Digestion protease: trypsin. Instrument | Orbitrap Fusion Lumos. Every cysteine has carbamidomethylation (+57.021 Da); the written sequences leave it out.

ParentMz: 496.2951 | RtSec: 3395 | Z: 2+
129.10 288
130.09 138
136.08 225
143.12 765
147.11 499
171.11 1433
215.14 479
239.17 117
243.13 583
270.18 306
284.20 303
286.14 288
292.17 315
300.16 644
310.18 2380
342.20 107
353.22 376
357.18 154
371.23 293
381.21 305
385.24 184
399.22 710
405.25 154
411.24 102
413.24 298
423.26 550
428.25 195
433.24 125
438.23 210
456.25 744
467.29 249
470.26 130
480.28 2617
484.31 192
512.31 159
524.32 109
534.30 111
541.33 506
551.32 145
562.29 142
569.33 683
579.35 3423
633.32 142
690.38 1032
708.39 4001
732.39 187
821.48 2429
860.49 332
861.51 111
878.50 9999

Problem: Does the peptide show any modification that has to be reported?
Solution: No modification to report.

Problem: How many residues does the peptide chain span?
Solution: 9 residues in total.

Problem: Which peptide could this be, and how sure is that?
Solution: LGLEVGIYK (99%)

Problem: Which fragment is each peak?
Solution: 147.11 [y1+], 310.18 [y2+], 423.26 [y3+], 480.28 [y4+], 579.35 [y5+], 708.39 [y6+], 821.48 [y7+], 411.24 [y7++], 878.50 [y8+], 171.11 [b2+], 284.20 [b3+], 413.24 [b4+], 512.31 [b5+], 569.33 [b6+], 129.10 [y1-H2O+], 130.09 [y1-NH3+], 292.17 [y2-H2O+], 405.25 [y3-H2O+], 690.38 [y6-H2O+], 860.49 [y8-H2O+], 551.32 [b6-H2O+], 143.12 [a2+], 385.24 [a4+], 484.31 [a5+], 541.33 [a6+], 215.14 [LE-CO internal], 243.13 [LE internal], 270.18 [VGI internal], 286.14 [EVG internal], 300.16 [GLE internal], 342.20 [LEV internal], 399.22 [GLEV internal], 433.24 [VGIY internal], 136.08 [Imm-Y]

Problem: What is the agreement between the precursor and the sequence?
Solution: With a calculated m/z of 496.2948, the error comes to +0.7 ppm.

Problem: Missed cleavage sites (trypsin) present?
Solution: Zero missed sites.